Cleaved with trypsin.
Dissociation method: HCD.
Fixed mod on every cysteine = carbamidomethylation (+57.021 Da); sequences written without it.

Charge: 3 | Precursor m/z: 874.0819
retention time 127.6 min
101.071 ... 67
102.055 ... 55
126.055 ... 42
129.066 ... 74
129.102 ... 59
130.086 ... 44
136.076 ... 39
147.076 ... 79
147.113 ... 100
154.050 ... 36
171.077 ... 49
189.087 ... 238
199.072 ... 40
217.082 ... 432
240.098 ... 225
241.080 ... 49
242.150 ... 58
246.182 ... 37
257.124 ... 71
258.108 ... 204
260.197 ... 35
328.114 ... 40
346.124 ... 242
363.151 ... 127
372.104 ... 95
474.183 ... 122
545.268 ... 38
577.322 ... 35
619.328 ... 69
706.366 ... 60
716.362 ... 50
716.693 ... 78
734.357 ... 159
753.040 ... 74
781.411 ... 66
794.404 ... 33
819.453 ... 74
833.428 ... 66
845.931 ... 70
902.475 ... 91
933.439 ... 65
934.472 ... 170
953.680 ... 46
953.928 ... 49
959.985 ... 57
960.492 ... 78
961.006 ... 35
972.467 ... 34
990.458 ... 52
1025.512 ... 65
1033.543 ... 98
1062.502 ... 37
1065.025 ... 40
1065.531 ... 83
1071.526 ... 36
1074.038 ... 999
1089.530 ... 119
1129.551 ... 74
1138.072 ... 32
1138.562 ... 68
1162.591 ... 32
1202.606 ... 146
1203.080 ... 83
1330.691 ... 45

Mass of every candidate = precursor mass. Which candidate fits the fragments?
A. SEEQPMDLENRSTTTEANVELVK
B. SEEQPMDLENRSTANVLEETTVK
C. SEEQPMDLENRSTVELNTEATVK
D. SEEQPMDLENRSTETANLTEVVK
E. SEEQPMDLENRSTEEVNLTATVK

It's B: SEEQPMDLENRSTANVLEETTVK. The matched b and y ions number 13 for A, 16 for B, 13 for C, 13 for D and 13 for E.

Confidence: 0.90
Peak identities: 101.071 [imm. Q], 102.055 [imm. E], 129.102 [y1-H2O], 130.086 [y1-NH3], 147.113 [y1], 189.087 [a2], 199.072 [b2-H2O], 217.082 [b2], 240.098 [EQ-H2O internal], 246.182 [y2], 258.108 [EQ internal], 328.114 [b3-H2O], 346.124 [b3], 474.183 [b4], 577.322 [y5], 706.366 [y6], 781.411 [y14^2+], 819.453 [y7], 845.931 [y15^2+], 902.475 [y16^2+], 959.985 [y17^2+], 960.492 [y17^2+ 13C], 1025.512 [y18^2+], 1065.025 [y19-H2O^2+], 1065.531 [y19-NH3^2+], 1074.038 [y19^2+], 1129.551 [y20-NH3^2+], 1138.072 [y20^2+], 1202.606 [y21^2+]